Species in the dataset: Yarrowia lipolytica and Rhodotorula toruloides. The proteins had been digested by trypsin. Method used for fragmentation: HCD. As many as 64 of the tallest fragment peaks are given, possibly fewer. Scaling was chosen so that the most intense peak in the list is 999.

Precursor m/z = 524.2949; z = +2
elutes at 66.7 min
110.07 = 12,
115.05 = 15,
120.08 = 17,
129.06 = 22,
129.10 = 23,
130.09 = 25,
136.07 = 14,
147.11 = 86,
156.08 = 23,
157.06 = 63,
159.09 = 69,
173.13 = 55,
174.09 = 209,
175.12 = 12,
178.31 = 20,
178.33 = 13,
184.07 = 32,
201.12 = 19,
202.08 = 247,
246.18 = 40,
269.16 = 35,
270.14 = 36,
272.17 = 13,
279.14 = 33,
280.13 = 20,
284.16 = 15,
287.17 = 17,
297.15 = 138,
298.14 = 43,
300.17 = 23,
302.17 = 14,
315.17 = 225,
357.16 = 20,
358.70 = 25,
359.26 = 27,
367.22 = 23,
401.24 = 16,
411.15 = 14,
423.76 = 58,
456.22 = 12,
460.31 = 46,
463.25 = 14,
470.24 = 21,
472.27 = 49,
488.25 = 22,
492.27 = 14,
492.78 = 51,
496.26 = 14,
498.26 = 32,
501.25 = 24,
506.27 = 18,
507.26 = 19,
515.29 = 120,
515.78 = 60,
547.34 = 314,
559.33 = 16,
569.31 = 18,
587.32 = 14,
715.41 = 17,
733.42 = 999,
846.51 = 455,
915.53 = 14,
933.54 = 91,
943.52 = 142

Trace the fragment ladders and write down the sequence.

At charge 2+, a precursor m/z of 524.2949 gives a neutral mass of 1046.575 Da.

In the y series, reading runs from the C-terminus and begins at water plus a proton (19.018):
y1 147.11: +128.09 = K
y2 246.18: +99.07 = V
y3 359.26: +113.08 = L/I
y4 460.31: +101.05 = T
y5 547.34: +87.03 = S
y6 733.42: +186.08 = W
y7 846.51: +113.09 = L/I
y8 933.54: +87.03 = S
From the last y ion up to MH+: 114.04 = N

b ions, from the N-terminus, starting at a proton (1.007):
b2 202.08: +201.07 = a mass that would fit N + S
b3 315.17: +113.09 = L/I
b4 501.25: +186.08 = W

The peptide matched here is NSLWSTLVK; its mass is calculated as 1046.576 Da. The mass differences alone cannot distinguish L from I.

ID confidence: 0.99
Identified fragments:
147.11: y1
246.18: y2
359.26: y3
460.31: y4
547.34: y5
733.42: y6
367.22: y6(2+)
846.51: y7
423.76: y7(2+)
933.54: y8
202.08: b2
315.17: b3
501.25: b4
129.10: y1-18
130.09: y1-17
715.41: y6-18
358.70: y6-17(2+)
915.53: y8-18
184.07: b2-18
297.15: b3-18
298.14: b3-17
174.09: a2
287.17: a3
515.29: parent-18(2+)
515.78: parent-17(2+)
173.13: internal SL-28
201.12: internal SL
272.17: internal LW-28
284.16: internal STL-18
300.17: internal LW
302.17: internal STL
401.24: internal STLV
488.25: internal LWST
159.09: immonium W